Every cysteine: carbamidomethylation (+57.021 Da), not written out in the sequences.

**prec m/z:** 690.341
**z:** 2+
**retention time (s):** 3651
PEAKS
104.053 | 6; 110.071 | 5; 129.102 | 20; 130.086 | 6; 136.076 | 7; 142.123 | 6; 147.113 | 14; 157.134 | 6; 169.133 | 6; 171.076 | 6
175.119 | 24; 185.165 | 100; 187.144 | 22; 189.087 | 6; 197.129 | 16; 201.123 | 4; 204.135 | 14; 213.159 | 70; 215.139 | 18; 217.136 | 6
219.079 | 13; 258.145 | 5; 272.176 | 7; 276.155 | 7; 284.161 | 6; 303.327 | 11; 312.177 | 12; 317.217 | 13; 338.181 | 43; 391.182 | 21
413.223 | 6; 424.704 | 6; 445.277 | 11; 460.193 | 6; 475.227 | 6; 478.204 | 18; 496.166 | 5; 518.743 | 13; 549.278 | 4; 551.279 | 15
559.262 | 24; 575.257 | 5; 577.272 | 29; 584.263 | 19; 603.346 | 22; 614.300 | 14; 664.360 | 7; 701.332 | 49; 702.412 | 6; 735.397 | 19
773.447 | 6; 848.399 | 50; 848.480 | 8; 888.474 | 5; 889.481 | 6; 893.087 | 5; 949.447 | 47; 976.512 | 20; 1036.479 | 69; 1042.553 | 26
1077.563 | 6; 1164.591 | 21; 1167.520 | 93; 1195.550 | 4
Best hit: VLMSTFSSNTHR (prob. 55%); or VIMSTFSSNTHR (prob. 45%)
Peaks accounted for (best match): 104.05 -> imm M, 110.07 -> imm H, 171.08 -> int. ST-H2O, 175.12 -> y1, 185.17 -> a2, 189.09 -> int. ST, 213.16 -> b2, 219.08 -> int. MS, 312.18 -> y2, 413.22 -> y3, 424.70 -> y7(2+), 475.23 -> y8(2+), 518.74 -> y9(2+), 575.26 -> y10-H2O(2+), 584.26 -> y10(2+), 614.30 -> y5, 701.33 -> y6, 848.40 -> y7, 949.45 -> y8, 1036.48 -> y9, 1167.52 -> y10

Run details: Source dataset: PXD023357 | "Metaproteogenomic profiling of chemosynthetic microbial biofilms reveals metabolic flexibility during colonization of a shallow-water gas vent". Experimental condition: organism: microbial mat metagenome (Epsilon- and Gammaproteobacteria); material: filamentous microbial biofilm; setting: shallow-water marine gas vent, about 3 m depth; extract: total protein, Laemmli buffer and urea, in-gel trypsin digest; method: label-free nanoLC-MS/MS, C18, Q Exactive HF, data-dependent acquisition. Cleavage enzyme: trypsin.